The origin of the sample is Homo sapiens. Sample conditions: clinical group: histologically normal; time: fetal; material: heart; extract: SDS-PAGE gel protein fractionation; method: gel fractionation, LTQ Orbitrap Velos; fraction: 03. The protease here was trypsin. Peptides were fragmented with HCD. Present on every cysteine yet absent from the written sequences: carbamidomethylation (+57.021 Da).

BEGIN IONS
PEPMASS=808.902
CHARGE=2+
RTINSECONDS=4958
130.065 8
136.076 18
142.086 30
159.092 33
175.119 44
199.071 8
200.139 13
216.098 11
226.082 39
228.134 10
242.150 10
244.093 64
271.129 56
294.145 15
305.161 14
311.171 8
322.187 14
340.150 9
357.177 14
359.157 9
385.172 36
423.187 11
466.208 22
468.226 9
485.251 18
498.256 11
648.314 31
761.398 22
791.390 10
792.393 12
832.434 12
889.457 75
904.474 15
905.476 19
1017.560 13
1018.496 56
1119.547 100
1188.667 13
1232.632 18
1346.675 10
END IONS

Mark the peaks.
y1 +R 175.119, y2 +F 322.187, y3 +Y 485.251, y4 +Y 648.314, y5 +I 761.398, y6 +A 832.434, y7 +G 889.457, y8 +E 1018.496, y9 +T 1119.547, y10 +L 1232.632, y11 +N 1346.675, b1 +(ac)-V 142.086, b2 +E 271.129, b3 +N 385.172, b4 +L 498.256, y2-NH3 305.161, y3-NH3 468.226, a3 357.177, int NL-CO 200.139, int EN-CO 216.098, int EN-H2O 226.082, int NL 228.134, int GAI 242.150, int EN 244.093, int TEGA 359.157, Y immonium 136.076

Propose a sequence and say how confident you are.
1) (ac)-VENLTEGAIYYFR: firm

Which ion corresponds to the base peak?
m/z 1119.547 = y9; the last 9 residues (TEGAIYYFR), charge 1+.